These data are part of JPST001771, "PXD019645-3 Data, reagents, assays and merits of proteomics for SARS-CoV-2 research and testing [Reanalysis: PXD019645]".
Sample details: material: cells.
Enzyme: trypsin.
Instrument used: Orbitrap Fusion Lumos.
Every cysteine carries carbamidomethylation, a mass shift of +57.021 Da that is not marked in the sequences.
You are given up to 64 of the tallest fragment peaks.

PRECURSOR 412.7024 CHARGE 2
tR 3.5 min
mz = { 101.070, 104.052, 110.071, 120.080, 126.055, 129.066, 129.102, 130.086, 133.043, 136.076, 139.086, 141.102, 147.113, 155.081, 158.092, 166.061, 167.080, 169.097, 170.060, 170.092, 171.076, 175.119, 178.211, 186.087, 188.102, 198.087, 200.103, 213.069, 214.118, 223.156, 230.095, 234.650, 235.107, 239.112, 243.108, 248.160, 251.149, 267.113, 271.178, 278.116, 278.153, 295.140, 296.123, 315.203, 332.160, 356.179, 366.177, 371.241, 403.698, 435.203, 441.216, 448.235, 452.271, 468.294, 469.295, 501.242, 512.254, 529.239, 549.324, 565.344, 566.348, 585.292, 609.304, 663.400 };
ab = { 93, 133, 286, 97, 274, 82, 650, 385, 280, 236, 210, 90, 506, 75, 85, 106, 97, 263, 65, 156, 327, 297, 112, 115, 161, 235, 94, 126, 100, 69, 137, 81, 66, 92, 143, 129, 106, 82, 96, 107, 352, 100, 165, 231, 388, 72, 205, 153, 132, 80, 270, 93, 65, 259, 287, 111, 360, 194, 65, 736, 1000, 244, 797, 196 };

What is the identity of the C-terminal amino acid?
Lysine, symbol K.

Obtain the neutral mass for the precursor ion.
823.390 Da, where the mass equals 2 times (m/z − 1.00728).

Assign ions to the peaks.
147.113  y(1)
278.153  y(2)
441.216  y(3)
512.254  y(4)
609.304  y(5)
129.102  y(1)-H2O
130.086  y(1)-NH3
198.087  b(2)-H2O
295.140  b(3)-H2O
296.123  b(3)-NH3
366.177  b(4)-H2O
529.239  b(5)-H2O
101.070  a(1)
188.102  a(2)
403.698  p-H2O++
332.160  int PAY
104.052  imm(M)
136.076  imm(Y)

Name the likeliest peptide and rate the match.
{"QSPAYMK": "99%"}